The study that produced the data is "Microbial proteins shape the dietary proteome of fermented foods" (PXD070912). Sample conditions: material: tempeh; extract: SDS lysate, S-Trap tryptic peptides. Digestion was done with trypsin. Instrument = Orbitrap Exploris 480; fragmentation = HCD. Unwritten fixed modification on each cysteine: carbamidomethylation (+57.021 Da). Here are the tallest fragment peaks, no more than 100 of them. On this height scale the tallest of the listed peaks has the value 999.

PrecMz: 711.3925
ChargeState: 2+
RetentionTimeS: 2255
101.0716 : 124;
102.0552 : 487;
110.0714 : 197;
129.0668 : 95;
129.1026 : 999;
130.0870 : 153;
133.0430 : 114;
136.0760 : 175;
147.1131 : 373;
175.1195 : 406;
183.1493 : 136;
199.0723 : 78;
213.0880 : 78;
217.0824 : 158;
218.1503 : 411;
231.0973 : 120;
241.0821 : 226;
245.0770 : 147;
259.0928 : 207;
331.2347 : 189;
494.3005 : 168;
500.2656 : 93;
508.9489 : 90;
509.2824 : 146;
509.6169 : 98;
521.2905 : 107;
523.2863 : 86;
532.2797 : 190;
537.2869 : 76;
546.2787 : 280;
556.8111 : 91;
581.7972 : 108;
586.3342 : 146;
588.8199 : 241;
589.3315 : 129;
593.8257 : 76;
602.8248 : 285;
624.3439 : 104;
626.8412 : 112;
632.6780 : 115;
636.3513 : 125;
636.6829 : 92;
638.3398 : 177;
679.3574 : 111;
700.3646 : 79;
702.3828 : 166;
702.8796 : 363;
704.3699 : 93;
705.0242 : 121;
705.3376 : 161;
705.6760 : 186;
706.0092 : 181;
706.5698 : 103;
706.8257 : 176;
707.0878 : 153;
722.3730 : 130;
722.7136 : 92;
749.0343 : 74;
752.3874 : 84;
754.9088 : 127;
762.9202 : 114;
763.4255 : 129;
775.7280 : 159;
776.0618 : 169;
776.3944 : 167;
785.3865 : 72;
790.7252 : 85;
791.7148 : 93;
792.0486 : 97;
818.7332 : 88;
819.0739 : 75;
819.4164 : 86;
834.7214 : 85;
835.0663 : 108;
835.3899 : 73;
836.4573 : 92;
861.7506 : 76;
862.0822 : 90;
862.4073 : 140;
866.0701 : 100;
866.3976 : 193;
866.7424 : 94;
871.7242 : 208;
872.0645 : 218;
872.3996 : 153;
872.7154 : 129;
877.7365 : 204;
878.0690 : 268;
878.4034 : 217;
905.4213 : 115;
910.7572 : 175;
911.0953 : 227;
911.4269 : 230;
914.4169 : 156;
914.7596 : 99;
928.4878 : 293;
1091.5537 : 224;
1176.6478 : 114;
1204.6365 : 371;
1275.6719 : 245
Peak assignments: [(147.1131, "y1 +K"), (218.1503, "y2 +A"), (331.2347, "y3 +L"), (494.3005, "y4 +Y"), (836.4573, "y7 +NVE"), (586.3342, "b5"), (928.4878, "b8 +NVE"), (1091.5537, "b9 +Y"), (546.2787, "b9++"), (1204.6365, "b10 +L"), (602.8248, "b10++"), (1275.6719, "b11 +A"), (638.3398, "b11++"), (129.1026, "y1-H2O"), (130.0870, "y1-NH3"), (1176.6478, "a10"), (702.3828, "prec-H2O++"), (702.8796, "prec-NH3++"), (102.0552, "Imm-E"), (136.0760, "Imm-Y")]
Shortlist:
- RVSKDNVEYLAK, probability 0.99
Elemental formula: C62H104N18O20
Monoisotopic mass: 1420.7674 Da
Share of listed intensity explained: 35%
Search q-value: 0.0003
Precursor neutral mass: 1420.770 Da